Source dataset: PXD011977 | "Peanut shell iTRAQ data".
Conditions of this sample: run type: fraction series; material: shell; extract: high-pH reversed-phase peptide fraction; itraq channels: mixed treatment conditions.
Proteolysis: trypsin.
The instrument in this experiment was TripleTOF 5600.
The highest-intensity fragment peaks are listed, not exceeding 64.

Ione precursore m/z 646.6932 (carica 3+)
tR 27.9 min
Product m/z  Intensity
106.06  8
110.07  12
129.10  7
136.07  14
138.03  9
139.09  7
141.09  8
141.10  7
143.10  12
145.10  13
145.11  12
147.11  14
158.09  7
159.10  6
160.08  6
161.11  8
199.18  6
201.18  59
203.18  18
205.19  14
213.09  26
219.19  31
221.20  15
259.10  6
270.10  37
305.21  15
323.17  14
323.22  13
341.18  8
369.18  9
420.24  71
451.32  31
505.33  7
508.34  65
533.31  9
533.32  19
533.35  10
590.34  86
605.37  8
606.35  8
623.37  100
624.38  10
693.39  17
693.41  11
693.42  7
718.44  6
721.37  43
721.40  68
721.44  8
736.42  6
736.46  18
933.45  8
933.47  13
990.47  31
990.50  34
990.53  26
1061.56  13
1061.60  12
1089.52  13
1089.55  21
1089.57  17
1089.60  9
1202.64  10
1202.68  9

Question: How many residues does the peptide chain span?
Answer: 13 residues in total.

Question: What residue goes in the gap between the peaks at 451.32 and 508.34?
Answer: The separation is 57.02, consistent with glycine (G) at residue mass 57.02.

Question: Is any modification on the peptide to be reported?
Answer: Yes. To report: an iTRAQ 8-plex tag on the N-terminus, deamidation on N11 and an iTRAQ 8-plex tag on K13.

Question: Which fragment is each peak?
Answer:
451.32: y1
508.34: y2
623.37: y3
736.46: y4
420.24: b1
533.32: b2
590.34: b3
721.40: b4
933.47: b6
990.50: b7
1089.55: b8
1202.64: b9
606.35: y3-NH3
718.44: y4-H2O
505.33: a2
213.09: int PD
369.18: int PDGV

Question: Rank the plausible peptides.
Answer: (itraq8)-DLGMPDGVLIN(deam)GK(itraq8), confident

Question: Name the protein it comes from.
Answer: Monocopper oxidase-like protein (Ahy_B01g053834, A0A445ASR0), residues 190 to 202; number of other genes with the same peptide: 1.

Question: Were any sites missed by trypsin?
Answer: None were missed.

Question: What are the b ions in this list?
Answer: b1, b2, b3, b4, b6, b7, b8 and b9.